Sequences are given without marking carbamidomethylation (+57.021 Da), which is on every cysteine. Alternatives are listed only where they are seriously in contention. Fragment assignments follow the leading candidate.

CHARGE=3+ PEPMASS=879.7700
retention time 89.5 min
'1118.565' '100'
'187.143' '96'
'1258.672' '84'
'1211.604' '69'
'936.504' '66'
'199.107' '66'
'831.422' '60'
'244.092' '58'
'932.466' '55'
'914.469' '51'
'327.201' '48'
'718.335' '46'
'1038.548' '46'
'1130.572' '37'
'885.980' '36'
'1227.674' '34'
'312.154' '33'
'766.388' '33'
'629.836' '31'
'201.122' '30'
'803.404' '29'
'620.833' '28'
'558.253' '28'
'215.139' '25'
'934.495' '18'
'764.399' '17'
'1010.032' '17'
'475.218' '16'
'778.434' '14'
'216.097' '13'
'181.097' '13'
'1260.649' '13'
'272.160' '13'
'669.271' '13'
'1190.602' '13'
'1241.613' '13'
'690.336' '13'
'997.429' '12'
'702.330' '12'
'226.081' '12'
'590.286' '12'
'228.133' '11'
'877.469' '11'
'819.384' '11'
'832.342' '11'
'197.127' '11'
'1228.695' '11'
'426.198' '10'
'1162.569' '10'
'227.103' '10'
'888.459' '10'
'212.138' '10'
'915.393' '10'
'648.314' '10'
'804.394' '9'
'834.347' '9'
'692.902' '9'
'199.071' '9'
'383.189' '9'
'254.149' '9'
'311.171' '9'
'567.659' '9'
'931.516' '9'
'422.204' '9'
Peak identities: 1227.674 (y(12)) | 778.434 (y(15) 2+ +TAR) | 885.980 (y(17) 2+ +SQ) | 936.504 (y(18) 2+ +T) | 1010.032 (y(19) 2+ +F) | 1038.548 (y(20) 2+ +G) | 1118.565 (y(21) 2+ +C) | 1211.604 (y(23) 2+ +GE) | 215.139 (b(2) +TL) | 272.160 (b(3) +G) | 877.469 (y(17)-NH3 2+) | 197.127 (b(2)-H2O) | 254.149 (b(3)-H2O) | 383.189 (b(4)-H2O) | 187.143 (a(2))
Peptide matches:
#1 TLGECGFTSQTARPQAPATVGLAFR at M+1, 0.90
Modified residues: only the fixed ones
Elemental formula: C114H182N34O36S
Theoretical neutral mass: 2635.3177 Da
Intensity explained: 34%
Bond coverage: 9 of 24
From protein: Elongin-B (ELOB, Q15370)

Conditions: organism=Homo sapiens. Recorded for this sample: material: lymph node metastasis tissue; clinical group: metastatic melanoma; extract: tryptic peptides, SCX fractionated; method: nano-LC C18, Q Exactive top10 DDA; fraction: SCX fraction 60 mM KCl. Digestion was done with trypsin. The method of fragmentation was HCD.